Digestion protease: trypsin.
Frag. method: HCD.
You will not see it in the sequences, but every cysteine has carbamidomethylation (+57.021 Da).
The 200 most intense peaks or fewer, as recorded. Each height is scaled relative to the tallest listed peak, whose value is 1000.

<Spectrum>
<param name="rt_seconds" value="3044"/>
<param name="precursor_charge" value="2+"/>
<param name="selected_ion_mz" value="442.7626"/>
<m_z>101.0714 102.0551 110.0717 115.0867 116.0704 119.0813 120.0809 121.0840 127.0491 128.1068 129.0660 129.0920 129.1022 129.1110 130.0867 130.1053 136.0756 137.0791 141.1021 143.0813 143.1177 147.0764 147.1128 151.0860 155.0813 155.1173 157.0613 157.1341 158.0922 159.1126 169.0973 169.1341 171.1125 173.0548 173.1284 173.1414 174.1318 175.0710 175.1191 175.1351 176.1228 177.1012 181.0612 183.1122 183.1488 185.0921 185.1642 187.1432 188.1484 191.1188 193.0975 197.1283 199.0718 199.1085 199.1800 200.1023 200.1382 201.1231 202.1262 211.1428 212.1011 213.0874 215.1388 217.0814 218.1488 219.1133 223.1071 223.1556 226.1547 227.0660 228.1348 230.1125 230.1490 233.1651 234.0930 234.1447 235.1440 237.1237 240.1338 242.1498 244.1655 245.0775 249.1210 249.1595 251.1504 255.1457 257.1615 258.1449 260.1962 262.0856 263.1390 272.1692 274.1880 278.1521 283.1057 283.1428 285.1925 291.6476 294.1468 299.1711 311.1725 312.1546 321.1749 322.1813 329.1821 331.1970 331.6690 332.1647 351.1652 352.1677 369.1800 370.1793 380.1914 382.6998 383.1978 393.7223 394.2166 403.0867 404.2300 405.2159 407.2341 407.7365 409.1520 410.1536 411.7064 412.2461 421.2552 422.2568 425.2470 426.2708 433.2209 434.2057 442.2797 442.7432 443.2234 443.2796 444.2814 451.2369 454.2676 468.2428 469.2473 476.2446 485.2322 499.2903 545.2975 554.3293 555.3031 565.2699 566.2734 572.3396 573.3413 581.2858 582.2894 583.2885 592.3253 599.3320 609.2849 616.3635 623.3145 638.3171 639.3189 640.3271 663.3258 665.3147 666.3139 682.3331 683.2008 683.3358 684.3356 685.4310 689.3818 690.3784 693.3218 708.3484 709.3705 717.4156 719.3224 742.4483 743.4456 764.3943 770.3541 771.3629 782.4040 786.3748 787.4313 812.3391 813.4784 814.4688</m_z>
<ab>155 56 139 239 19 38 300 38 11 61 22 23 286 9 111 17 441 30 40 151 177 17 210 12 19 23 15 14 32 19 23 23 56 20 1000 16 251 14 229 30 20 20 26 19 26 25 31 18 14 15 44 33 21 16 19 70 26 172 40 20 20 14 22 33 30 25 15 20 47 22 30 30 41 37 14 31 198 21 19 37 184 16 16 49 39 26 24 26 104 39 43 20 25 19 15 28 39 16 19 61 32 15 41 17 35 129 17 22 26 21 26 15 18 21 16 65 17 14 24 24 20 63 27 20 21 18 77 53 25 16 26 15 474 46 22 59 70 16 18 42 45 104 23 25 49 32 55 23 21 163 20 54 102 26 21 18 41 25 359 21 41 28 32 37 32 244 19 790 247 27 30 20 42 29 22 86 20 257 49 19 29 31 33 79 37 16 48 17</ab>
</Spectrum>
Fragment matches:
y1 +K	147.11
y2 +P	244.17
y3 +S	331.20
y5 +QL	572.34
y7 +GI	742.45
y8 +A	813.48
b2 +AA	143.08
b3 +G	200.10
b6 +IQL	554.33
y1-H2O	129.10
y1-NH3	130.09
y2-H2O	226.15
y4-H2O	426.27
a2	115.09
imm. Q	101.07
y1-H2O M+1	130.11
y5 M+1	573.34
y7 M+1	743.45
Hits:
#1 AAGIQLSPK, 0.99
Modifications: none
Molecular formula: C39H69N11O12
Calculated mass: 883.5127 Da
Error: -2.3 ppm
Intensity explained: 18%
Measured neutral mass: 883.511 Da
Residues whose order the peaks leave open: Q5-L6